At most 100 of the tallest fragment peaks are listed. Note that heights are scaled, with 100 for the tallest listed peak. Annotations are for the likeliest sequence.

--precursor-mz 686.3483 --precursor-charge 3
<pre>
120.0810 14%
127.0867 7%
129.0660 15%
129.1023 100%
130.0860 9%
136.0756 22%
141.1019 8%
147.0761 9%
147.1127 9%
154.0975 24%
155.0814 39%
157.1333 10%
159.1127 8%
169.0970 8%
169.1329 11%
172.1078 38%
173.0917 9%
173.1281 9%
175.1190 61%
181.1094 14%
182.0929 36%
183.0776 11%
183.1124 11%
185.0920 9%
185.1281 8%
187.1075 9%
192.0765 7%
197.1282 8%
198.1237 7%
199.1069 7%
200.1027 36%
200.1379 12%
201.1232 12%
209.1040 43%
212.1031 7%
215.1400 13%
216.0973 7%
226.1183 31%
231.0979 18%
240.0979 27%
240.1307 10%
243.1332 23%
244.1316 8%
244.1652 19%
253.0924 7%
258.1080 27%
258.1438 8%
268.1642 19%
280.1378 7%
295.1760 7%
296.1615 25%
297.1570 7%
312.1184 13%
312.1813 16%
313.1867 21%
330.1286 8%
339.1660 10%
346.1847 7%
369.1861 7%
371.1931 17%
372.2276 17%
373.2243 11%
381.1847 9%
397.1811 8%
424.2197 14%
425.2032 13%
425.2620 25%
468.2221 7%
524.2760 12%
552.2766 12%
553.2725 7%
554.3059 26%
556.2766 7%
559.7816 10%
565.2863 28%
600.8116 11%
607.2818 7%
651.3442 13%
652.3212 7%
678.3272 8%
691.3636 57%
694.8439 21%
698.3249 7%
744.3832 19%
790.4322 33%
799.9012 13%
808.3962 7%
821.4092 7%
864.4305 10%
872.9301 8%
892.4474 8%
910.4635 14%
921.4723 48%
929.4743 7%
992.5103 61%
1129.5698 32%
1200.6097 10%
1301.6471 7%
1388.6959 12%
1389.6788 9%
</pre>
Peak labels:
y1 175.1190
y2 312.1813
y3 425.2620
y4 554.3059
y5 691.3636
y5^2 346.1847
y6 790.4322
y7 921.4723
y8 992.5103
y9 1129.5698
y9^2 565.2863
y10 1200.6097
y10^2 600.8116
y11 1301.6471
y12 1388.6959
y12^2 694.8439
y13^2 744.3832
y15^2 872.9301
y16^2 929.4743
b2 200.1027
b3 313.1867
y9-H2O^2 556.2766
y14-NH3^2 799.9012
b2-H2O 182.0929
b2-NH3 183.0776
b3-H2O 295.1760
b3-NH3 296.1615
b4-H2O 424.2197
b4-NH3 425.2032
b5-H2O 552.2766
b6-H2O 651.3442
b9-H2O 910.4635
b11-H2O^2 559.7816
b16-H2O^2 864.4305
a2 172.1078
internal TA-H2O 155.0814
internal AI-CO 157.1333
internal VS-CO 159.1127
internal VS-H2O 169.0970
internal TA 173.0917
internal AH-CO 181.1094
internal AI 185.1281
internal VS 187.1075
internal AH 209.1040
internal IE-CO 215.1400
internal EQ-H2O 240.0979
internal IE 243.1332
internal EQ 258.1080
internal IEQ 371.1931
internal STAH 397.1811
Peptide call: QAIEQVSTAHAMVHELHR
Reliability: 99%
Mods: none; Elemental formula: C87H141N29O27S; Calculated mass: 2056.0272 Da; Explained intensity: 62%; Bonds covered: 15 of 17; Order taken from the database: Q1-A2, E4-Q5

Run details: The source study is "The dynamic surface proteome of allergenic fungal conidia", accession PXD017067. Sample details: organism: Alternaria alternata; material: resting conidia. Proteolysis was carried out with trypsin. The experiment used Q Exactive as its mass spectrometer.